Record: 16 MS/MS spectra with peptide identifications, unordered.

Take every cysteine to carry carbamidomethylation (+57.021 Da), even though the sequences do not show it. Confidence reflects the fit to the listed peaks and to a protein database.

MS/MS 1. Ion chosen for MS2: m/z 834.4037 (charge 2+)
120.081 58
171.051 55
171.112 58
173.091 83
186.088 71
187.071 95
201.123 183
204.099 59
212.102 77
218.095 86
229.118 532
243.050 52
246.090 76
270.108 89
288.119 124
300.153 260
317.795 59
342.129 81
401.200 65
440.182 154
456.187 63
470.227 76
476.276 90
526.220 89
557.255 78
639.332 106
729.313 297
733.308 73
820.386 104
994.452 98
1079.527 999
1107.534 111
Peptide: IDATSTPEDVYEVTK
Chance of being right: 0.90
Error: -0.5 ppm
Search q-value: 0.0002
Ions assigned:
y4: 476.276
y5: 639.332
y9: 1079.527
b2: 229.118
b3: 300.153
b4: 401.200
b5-H2O: 470.227
a2: 201.123
int. AT: 173.091
int. DA: 187.071
int. DAT-H2O: 270.108
int. DAT: 288.119
int. PED: 342.129

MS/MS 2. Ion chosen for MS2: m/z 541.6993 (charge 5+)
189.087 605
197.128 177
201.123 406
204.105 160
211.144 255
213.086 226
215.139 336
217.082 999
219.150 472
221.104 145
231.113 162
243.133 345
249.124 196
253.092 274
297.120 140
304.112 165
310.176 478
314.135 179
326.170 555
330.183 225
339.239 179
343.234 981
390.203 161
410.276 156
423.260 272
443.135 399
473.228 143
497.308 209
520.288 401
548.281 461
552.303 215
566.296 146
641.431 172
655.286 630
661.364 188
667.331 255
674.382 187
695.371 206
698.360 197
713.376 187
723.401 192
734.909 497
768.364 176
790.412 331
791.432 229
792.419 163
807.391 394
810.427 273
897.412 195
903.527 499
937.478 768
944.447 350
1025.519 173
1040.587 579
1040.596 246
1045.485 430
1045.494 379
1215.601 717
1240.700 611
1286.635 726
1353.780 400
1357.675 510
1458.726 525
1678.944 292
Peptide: TDSPLKAPDTPLDISIHFDKGLPVK
Chance of being right: 0.99
Error: +4.4 ppm
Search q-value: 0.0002
Ions assigned:
y3: 343.234
y6: 641.431
y8: 903.527
y9: 1040.587
y11: 1240.700
y12: 1353.780
y13++: 734.909
y15: 1678.944
b2: 217.082
b3: 304.112
b7: 713.376
b8: 810.427
b7-H2O: 695.371
b8-H2O: 792.419
b13-H2O++: 667.331
a2: 189.087
int. PDT: 314.135
int. PLD: 326.170
int. PLK: 339.239
int. PLKA: 410.276

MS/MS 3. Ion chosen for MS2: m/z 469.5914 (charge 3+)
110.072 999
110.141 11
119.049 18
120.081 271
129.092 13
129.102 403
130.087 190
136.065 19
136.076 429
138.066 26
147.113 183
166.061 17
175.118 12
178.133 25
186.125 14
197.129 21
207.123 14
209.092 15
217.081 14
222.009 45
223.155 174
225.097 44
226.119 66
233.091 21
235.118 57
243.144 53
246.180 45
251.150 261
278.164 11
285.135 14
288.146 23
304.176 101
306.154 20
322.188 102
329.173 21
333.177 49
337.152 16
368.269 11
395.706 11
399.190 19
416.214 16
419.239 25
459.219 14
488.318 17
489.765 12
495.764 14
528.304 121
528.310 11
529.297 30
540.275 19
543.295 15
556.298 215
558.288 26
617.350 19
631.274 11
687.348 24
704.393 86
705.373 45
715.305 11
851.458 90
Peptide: HLAPHFSENKVK
Chance of being right: 0.99
Error: +4.1 ppm
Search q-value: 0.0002
Ions assigned:
y1: 147.113
y2: 246.180
y4: 488.318
y6: 704.393
y7: 851.458
y9++: 543.295
b2: 251.150
b3: 322.188
b4: 419.239
b5: 556.298
b7++: 395.706
y1-H2O: 129.102
y1-NH3: 130.087
b3-H2O: 304.176
a2: 223.155
a5: 528.304
int. PH-CO: 207.123
int. SE: 217.081
int. PH: 235.118
int. NK: 243.144
int. HF: 285.135
int. APH: 306.154
int. SENK: 459.219
H immonium: 110.072
F immonium: 120.081

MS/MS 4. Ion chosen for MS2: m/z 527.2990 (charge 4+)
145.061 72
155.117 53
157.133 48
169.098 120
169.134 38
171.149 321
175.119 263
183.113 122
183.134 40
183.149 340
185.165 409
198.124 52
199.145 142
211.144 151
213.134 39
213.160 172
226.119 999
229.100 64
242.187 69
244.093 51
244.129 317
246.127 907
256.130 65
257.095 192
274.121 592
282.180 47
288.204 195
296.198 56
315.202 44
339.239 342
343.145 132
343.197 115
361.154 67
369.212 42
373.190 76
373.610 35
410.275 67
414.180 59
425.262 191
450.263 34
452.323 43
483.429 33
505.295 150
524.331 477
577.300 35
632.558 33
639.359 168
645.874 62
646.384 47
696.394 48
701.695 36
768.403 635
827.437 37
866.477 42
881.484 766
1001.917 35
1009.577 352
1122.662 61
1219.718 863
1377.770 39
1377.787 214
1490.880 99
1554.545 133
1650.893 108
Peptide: GSVVLCLSAPLKIEDVHLR
Chance of being right: 0.99
Error: +0.1 ppm
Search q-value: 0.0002
Ions assigned:
y1: 175.119
y2: 288.204
y3: 425.262
y3++: 213.134
y4: 524.331
y5: 639.359
y6: 768.403
y7: 881.484
y8: 1009.577
y8++: 505.295
y9: 1122.662
y10: 1219.718
y11++: 645.874
y12: 1377.787
y13: 1490.880
y14: 1650.893
b2: 145.061
b3: 244.129
b4: 343.197
b3-H2O: 226.119
a4: 315.202
int. AP: 169.098
int. VV-CO: 171.149
int. PL-CO: 183.149
int. VL-CO: 185.165
int. VV: 199.145
int. PL: 211.144
int. VL: 213.160
int. LK: 242.187
int. LC-CO: 246.127
int. SAP: 256.130
int. LC: 274.121
int. APL: 282.180
int. PLK: 339.239
int. CLS-H2O: 343.145
int. CLS: 361.154
int. LSAP: 369.212
int. VLC: 373.190
int. APLK: 410.275
int. PLKI: 452.323
int. PLKIED: 696.394

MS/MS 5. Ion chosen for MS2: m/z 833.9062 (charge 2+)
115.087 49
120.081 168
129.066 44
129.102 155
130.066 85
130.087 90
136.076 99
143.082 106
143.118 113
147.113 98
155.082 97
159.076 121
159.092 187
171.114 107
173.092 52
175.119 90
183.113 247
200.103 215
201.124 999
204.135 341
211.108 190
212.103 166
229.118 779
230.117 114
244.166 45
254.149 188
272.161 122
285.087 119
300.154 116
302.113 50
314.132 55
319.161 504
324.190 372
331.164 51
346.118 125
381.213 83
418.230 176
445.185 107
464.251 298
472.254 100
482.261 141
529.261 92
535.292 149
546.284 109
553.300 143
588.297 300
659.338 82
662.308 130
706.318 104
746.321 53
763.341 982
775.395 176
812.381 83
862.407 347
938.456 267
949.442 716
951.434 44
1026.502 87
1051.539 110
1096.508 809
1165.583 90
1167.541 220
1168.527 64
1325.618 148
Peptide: EVLGTAFSVGCQVDGK
Chance of being right: 0.99
Error: -3.2 ppm
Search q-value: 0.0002
Ions assigned:
y1: 147.113
y2: 204.135
y3: 319.161
y4: 418.230
y5: 546.284
y6: 706.318
y7: 763.341
y8: 862.407
y9: 949.442
y10: 1096.508
y11: 1167.541
y13: 1325.618
b2: 229.118
y1-H2O: 129.102
y1-NH3: 130.087
y5-NH3: 529.261
y7-NH3: 746.321
b2-H2O: 211.108
b3-H2O: 324.190
b4-H2O: 381.213
b5-H2O: 482.261
b6-H2O: 553.300
a2: 201.124
int. LG-CO: 143.118
int. TA-H2O: 155.082
int. GT: 159.076
int. LG: 171.114
int. TA: 173.092
int. LGT-H2O: 254.149
int. LGT: 272.161
int. GCQ: 346.118
int. VGCQ: 445.185
F immonium: 120.081

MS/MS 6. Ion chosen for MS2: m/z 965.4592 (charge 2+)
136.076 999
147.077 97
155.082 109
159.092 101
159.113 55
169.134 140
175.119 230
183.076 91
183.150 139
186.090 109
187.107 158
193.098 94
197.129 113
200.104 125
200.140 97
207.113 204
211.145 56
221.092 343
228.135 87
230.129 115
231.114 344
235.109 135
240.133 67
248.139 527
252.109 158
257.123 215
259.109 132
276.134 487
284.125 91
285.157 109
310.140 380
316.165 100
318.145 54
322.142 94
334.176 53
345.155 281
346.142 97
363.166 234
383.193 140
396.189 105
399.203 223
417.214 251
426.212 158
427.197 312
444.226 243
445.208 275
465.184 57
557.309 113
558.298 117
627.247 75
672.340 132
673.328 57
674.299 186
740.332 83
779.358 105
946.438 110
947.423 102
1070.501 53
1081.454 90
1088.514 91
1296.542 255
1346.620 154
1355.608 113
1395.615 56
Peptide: QFSVLDSDDKLDVSAYGA
Chance of being right: 0.90
Error: +1.8 ppm
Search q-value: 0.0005
Ions assigned:
y2: 147.077
y3: 310.140
y13: 1355.608
b2: 276.134
b3: 363.166
b2-NH3: 259.109
b3-H2O: 345.155
b3-NH3: 346.142
b4-H2O: 444.226
b4-NH3: 445.208
b5-H2O: 557.309
b5-NH3: 558.298
b6-H2O: 672.340
b12-NH3: 1346.620
a2: 248.139
int. SV-CO: 159.113
int. SV: 187.107
int. YG-CO: 193.098
int. FS-CO: 207.113
int. YG: 221.092
int. FS: 235.109
int. FSV-H2O: 316.165
int. SAY: 322.142
int. FSV: 334.176
Y immonium: 136.076

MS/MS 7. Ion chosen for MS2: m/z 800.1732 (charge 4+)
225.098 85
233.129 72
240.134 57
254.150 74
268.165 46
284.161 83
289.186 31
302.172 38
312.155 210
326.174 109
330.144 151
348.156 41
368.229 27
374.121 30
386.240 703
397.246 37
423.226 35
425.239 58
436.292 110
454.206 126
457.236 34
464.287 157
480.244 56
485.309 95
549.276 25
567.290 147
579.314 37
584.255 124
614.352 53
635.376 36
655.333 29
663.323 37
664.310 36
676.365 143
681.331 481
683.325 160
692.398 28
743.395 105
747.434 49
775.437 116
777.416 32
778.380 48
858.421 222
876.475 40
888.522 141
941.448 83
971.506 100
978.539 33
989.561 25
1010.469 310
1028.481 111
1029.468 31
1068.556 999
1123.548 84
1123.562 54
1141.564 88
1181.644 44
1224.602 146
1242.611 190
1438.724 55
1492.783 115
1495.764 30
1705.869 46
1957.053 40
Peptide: SHTQINPYSITPVGPLPDVLPLDEEVPAAK
Chance of being right: 0.99
Error: -0.6 ppm
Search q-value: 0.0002
Ions assigned:
y3: 289.186
y4: 386.240
y5: 485.309
y6: 614.352
y7: 743.395
y8: 858.421
y9: 971.506
y10: 1068.556
y11: 1181.644
y14: 1492.783
y19++: 978.539
b2: 225.098
b4: 454.206
b5: 567.290
b6: 681.331
b7: 778.380
b8: 941.448
b9: 1028.481
b10: 1141.564
b11: 1242.611
b13: 1438.724
b14: 1495.764
y4-H2O: 368.229
b5-H2O: 549.276
b6-H2O: 663.323
b6-NH3: 664.310
b9-H2O: 1010.469
b10-H2O: 1123.548
b11-H2O: 1224.602
int. PAA: 240.134
int. PVG: 254.150
int. GPL: 268.165
int. SIT-H2O: 284.161
int. SIT: 302.172
int. PDV: 312.155
int. LPD: 326.174
int. PYS-H2O: 330.144
int. PYS: 348.156
int. DEE: 374.121
int. PLPD: 423.226
int. LPDV: 425.239
int. PVGPL: 464.287
int. PLDEE: 584.255
int. PLPDVL: 635.376
int. PLDEEV: 683.325

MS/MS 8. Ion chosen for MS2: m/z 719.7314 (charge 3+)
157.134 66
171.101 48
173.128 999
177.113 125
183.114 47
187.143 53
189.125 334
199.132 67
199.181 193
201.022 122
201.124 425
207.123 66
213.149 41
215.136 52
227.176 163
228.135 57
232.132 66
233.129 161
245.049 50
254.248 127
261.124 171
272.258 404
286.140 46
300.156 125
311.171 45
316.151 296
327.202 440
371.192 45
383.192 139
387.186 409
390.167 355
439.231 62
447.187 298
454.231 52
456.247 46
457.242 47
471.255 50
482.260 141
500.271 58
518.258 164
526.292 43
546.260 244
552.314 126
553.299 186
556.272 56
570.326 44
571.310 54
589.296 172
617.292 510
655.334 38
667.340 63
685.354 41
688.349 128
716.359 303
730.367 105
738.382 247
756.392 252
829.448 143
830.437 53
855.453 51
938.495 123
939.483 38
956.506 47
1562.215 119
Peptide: TVDALAGGAVTLAPYEGVAVLLG
Chance of being right: 0.90
Error: -0.2 ppm
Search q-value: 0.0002
Ions assigned:
y2: 189.125
b2: 201.124
b3: 316.151
b4: 387.186
b5: 500.271
b6: 571.310
b8: 685.354
b9: 756.392
b10: 855.453
b11: 956.506
b2-H2O: 183.114
b5-H2O: 482.260
b6-H2O: 553.299
b8-H2O: 667.340
b9-H2O: 738.382
b11-H2O: 938.495
a2: 173.128
int. GAV: 228.135
int. VDA: 286.140
int. DAL: 300.156
int. GVAV: 327.202
int. DALA: 371.192
int. PYE: 390.167
int. PYEG: 447.187
int. PYEGV: 546.260
int. PYEGVA: 617.292

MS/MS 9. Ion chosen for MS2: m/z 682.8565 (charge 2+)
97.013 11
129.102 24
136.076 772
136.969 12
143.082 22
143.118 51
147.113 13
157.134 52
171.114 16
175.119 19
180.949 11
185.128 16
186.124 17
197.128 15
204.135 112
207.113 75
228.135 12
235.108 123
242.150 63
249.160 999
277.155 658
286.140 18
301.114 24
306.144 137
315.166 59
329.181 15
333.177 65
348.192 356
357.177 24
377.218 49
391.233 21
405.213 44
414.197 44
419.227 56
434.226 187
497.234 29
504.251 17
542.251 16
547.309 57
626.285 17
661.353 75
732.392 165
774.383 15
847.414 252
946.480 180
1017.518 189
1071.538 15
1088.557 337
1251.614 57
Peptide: IYAAVDANLTEGK
Chance of being right: 0.99
Error: +0.1 ppm
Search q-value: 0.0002
Ions assigned:
y1: 147.113
y2: 204.135
y3: 333.177
y4: 434.226
y5: 547.309
y6: 661.353
y7: 732.392
y8: 847.414
y9: 946.480
y10: 1017.518
y11: 1088.557
y12: 1251.614
b2: 277.155
b3: 348.192
b4: 419.227
y1-H2O: 129.102
y2-H2O: 186.124
y3-H2O: 315.166
y11-NH3: 1071.538
a2: 249.160
a4: 391.233
int. AA: 143.082
int. AV-CO: 143.118
int. AV: 171.114
int. YA-CO: 207.113
int. NL: 228.135
int. YA: 235.108
int. AAV: 242.150
int. AVD: 286.140
int. DAN: 301.114
int. YAA: 306.144
int. NLT: 329.181
int. AAVD: 357.177
int. YAAV: 405.213
int. DANL: 414.197
Y immonium: 136.076

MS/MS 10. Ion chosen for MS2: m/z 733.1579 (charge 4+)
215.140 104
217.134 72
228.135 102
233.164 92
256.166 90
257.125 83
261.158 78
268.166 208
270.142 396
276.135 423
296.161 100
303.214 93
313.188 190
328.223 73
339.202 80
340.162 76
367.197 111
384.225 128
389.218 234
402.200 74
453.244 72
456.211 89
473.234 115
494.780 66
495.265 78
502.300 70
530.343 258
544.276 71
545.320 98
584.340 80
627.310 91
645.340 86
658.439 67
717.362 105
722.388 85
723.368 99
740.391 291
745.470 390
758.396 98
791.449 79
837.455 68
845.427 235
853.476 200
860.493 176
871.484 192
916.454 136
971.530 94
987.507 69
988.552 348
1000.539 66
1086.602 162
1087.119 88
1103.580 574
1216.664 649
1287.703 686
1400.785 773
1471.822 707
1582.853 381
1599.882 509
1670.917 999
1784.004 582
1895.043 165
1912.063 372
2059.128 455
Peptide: SSINAATLLFQLAQALALDQDSKGAVKR
Chance of being right: 0.99
Error: -0.3 ppm
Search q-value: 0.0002
Ions assigned:
y2: 303.214
y5: 530.343
y6: 658.439
y7: 745.470
y8: 860.493
y9: 988.552
y9++: 494.780
y10: 1103.580
y11: 1216.664
y12: 1287.703
y13: 1400.785
y14: 1471.822
y15: 1599.882
y16: 1670.917
y17: 1784.004
y18: 1912.063
y19: 2059.128
y20++: 1086.602
b4: 402.200
b5: 473.234
b6: 544.276
b9: 871.484
y9-NH3: 971.530
y15-NH3: 1582.853
y18-NH3: 1895.043
b3-H2O: 270.142
b5-NH3: 456.211
b7-H2O: 627.310
b8-H2O: 740.391
b9-H2O: 853.476
b10-H2O: 1000.539
int. TL: 215.140
int. IN: 228.135
int. LF-CO: 233.164
int. ALA: 256.166
int. NAA: 257.125
int. LF: 261.158
int. FQ: 276.135
int. QLA: 313.188
int. TLL: 328.223
int. LAQA: 384.225
int. LFQ: 389.218
int. LLFQ: 502.300

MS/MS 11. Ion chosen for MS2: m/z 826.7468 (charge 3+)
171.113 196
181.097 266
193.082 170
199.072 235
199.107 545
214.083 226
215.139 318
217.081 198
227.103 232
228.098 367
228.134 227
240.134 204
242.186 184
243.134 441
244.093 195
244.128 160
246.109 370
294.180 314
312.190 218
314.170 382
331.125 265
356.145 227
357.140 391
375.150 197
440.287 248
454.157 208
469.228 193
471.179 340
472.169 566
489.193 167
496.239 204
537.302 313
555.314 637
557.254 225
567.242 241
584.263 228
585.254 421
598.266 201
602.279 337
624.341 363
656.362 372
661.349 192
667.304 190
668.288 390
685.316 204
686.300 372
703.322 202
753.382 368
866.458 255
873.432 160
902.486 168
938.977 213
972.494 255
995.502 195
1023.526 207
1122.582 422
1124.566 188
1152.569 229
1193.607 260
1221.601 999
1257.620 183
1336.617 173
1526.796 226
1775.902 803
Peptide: TGSENLTPTIKDPEEIEKFVGSS
Chance of being right: 0.99
Error: +0.5 ppm
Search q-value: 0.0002
Ions assigned:
y2: 193.082
y5: 496.239
y6: 624.341
y7: 753.382
y8: 866.458
y9: 995.502
y11: 1221.601
y12: 1336.617
y16: 1775.902
y17++: 938.977
b3: 246.109
b4: 375.150
b5: 489.193
b6: 602.279
b7: 703.322
b12: 1257.620
b3-H2O: 228.098
b4-H2O: 357.140
b5-H2O: 471.179
b5-NH3: 472.169
b6-H2O: 584.263
b6-NH3: 585.254
b7-H2O: 685.316
b7-NH3: 686.300
int. TP-CO: 171.113
int. TP-H2O: 181.097
int. SE-H2O: 199.072
int. TP: 199.107
int. LT: 215.139
int. SE: 217.081
int. PE: 227.103
int. NL: 228.134
int. IK: 242.186
int. EI: 243.134
int. EN: 244.093
int. KD: 244.128
int. LTP-H2O: 294.180
int. LTP: 312.190
int. SEN: 331.125
int. PEE: 356.145
int. PTIK: 440.287
int. PEEI: 469.228
int. PTIKD: 555.314
int. PEEIE: 598.266

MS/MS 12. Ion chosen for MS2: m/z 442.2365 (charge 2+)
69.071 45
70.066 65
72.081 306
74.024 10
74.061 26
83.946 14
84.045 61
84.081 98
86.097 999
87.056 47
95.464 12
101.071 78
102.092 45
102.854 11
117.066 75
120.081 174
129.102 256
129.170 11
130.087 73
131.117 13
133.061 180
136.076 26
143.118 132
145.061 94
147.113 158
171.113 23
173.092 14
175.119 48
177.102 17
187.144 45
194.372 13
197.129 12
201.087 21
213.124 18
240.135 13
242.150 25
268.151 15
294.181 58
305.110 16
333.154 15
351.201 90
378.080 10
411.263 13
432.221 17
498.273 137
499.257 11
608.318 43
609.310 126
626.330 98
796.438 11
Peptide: SGIQFGFK
Chance of being right: 0.99
Error: -1.7 ppm
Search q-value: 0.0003
Ions assigned:
y1: 147.113
y2: 294.181
y3: 351.201
y4: 498.273
y5: 626.330
y7: 796.438
b2: 145.061
y1-H2O: 129.102
y1-NH3: 130.087
y5-NH3: 609.310
b3-H2O: 240.135
a2: 117.066
int. GI-CO: 143.118
int. GI: 171.113
int. IQ: 242.150
int. QFG: 333.154
Q-NH3 immonium: 84.045
K-NH3 immonium: 84.081
L/I immonium: 86.097
Q immonium: 101.071
F immonium: 120.081

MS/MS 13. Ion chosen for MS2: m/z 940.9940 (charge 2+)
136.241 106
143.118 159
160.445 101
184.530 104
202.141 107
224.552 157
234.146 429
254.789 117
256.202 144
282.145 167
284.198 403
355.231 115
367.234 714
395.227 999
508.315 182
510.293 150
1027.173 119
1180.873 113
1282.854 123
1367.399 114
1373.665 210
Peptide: (-17.03)-QVAIIGAGASGSAAAYYLSK
Chance of being right: 0.90
Error: +2.9 ppm
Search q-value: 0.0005
Ions assigned:
y2: 234.146
y4: 510.293
y15: 1373.665
b3: 282.145
b4: 395.227
b5: 508.315
a4: 367.234
int. VAI: 284.198

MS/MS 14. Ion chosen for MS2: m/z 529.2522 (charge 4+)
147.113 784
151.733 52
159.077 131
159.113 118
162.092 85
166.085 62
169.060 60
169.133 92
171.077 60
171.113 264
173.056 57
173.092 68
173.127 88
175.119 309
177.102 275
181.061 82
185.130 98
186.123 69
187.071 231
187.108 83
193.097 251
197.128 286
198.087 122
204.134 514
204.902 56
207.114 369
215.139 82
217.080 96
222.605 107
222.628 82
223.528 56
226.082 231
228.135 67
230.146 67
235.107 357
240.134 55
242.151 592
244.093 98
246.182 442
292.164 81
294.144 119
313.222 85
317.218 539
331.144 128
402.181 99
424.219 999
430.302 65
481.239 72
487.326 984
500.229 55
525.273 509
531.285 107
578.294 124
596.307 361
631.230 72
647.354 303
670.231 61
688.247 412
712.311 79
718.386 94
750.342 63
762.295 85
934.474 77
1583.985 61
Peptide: QDYKEDCKLTDACGLAVK
Chance of being right: 0.99
Error: -1.1 ppm
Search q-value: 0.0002
Ions assigned:
y1: 147.113
y2: 246.182
y3: 317.218
y3++: 159.113
y4: 430.302
y5: 487.326
y6: 647.354
y7: 718.386
y9: 934.474
b2: 244.093
b2-H2O: 226.082
b6-NH3: 762.295
int. GLA: 242.151
int. CGL: 331.144
int. ACGL: 402.181

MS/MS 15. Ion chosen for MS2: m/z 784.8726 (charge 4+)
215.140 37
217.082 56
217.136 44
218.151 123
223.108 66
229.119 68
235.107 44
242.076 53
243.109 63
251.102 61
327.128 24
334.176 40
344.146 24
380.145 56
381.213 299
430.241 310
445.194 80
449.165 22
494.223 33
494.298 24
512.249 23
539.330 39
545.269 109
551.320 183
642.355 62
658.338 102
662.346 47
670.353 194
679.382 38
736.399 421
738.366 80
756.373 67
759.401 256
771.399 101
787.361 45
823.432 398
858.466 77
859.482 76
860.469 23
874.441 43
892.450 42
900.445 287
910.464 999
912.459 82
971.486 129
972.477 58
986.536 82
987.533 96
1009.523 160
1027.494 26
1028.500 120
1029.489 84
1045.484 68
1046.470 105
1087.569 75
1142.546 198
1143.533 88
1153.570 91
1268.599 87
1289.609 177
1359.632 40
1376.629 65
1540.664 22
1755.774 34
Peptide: IGDREVTEAGNFSYTDLDGSVSSGQGLYAK
Chance of being right: 0.99
Error: -0.6 ppm
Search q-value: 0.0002
Ions assigned:
y2: 218.151
y3: 381.213
y4: 494.298
y5: 551.320
y6: 679.382
y7: 736.399
y8: 823.432
y9: 910.464
y10: 1009.523
y12: 1153.570
y13: 1268.599
b6: 670.353
b7: 771.399
b8: 900.445
b9: 971.486
b10: 1028.500
b11: 1142.546
b12: 1289.609
b13: 1376.629
b16: 1755.774
y6-NH3: 662.346
y9-H2O: 892.450
y20-NH3++: 1046.470
b13-NH3: 1359.632
a6: 642.355
int. TD: 217.082
int. SY-CO: 223.108
int. EV: 229.119
int. FS: 235.107
int. AGN: 243.109
int. SY: 251.102
int. GLY: 334.176
int. DLD: 344.146
int. YTD: 380.145
int. TDLD: 445.194

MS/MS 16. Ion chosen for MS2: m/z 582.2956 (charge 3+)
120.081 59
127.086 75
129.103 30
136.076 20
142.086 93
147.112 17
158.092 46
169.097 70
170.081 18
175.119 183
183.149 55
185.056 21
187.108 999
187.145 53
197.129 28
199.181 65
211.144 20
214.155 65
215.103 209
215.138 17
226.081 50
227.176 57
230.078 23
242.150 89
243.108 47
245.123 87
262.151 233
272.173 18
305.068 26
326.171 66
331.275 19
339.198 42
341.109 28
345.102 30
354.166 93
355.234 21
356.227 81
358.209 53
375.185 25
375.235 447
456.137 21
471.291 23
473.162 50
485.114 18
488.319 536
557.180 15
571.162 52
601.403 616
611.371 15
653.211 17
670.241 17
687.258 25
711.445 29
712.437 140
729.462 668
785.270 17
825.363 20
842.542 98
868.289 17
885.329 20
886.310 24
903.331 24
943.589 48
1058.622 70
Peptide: DVDDNQDTIQLLLSR
Chance of being right: 0.99
Error: +0.6 ppm
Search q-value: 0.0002
Ions assigned:
y1: 175.119
y2: 262.151
y3: 375.235
y4: 488.319
y5: 601.403
y6: 729.462
y7: 842.542
y8: 943.589
y9: 1058.622
b2: 215.103
b6: 687.258
b8: 903.331
y1-NH3: 158.092
y2-NH3: 245.123
y3-NH3: 358.209
y4-NH3: 471.291
y6-H2O: 711.445
y6-NH3: 712.437
y6-H2O++: 356.227
b8-H2O: 885.329
b8-NH3: 886.310
a2: 187.108
int. TI-CO: 187.145
int. TI-H2O: 197.129
int. LL-CO: 199.181
int. IQ-CO: 214.155
int. TI: 215.138
int. LL: 227.176
int. DN: 230.078
int. IQ: 242.150
int. NQ: 243.108
int. DDN: 345.102
int. IQL: 355.234
int. DDNQ: 473.162

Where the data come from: The sample derives from Verticillium dahliae JR2. The peptides result from digestion with trypsin. The instrument in this experiment was Q Exactive HF. Where isotope peaks gave a fragment's charge, it was converted to its singly charged m/z.